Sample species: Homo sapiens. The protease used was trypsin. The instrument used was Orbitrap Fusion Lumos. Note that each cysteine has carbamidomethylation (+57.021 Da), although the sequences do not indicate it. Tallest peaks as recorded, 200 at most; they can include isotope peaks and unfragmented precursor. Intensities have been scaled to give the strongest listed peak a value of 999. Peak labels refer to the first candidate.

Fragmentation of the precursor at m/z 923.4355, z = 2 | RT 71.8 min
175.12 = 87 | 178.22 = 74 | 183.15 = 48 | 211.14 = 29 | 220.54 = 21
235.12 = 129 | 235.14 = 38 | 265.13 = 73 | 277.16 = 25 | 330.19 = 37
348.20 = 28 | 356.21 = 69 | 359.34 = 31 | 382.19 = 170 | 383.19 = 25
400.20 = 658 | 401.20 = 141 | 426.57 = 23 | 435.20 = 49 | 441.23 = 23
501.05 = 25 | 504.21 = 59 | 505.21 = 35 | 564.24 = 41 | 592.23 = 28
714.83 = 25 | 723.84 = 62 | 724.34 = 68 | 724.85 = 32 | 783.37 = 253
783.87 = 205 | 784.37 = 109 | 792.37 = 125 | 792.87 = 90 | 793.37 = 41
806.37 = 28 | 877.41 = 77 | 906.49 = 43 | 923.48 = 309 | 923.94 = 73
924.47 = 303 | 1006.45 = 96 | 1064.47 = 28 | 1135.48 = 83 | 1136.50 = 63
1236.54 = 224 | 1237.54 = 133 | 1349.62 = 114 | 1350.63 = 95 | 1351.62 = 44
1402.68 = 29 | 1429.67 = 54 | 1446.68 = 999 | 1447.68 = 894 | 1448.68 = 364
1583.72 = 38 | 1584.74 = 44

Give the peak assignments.
175.12 y1 | 183.15 PL-CO internal | 211.14 PL internal | 235.12 HP internal | 235.14 a2 | 382.19 b3-H2O | 383.19 b3-H2O M+1 | 400.20 b3 | 401.20 b3 M+1 | 435.20 y3 | 441.23 PLTE internal | 564.24 y4 | 714.83 y12-H2O²⁺ | 723.84 y12²⁺ | 724.34 y12²⁺ M+1 | 724.85 y12²⁺ M+2 | 783.37 y13-H2O²⁺ | 783.87 y13-H2O²⁺ M+1 | 784.37 y13-H2O²⁺ M+2 | 792.37 y13²⁺ | 792.87 y13²⁺ M+1 | 793.37 y13²⁺ M+2 | 806.37 y6 | 877.41 y7 | 1006.45 y8 | 1135.48 y9 | 1236.54 y10 | 1237.54 y10 M+1 | 1349.62 y11 | 1350.63 y11 M+1 | 1351.62 y11 M+2 | 1446.68 y12 | 1447.68 y12 M+1 | 1448.68 y12 M+2 | 1583.72 y13

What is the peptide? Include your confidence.
YVHPLTEEAIEEMER (very strong, 99%)

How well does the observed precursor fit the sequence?
Taking 923.4380 as the calculated m/z, the error equals -2.7 ppm.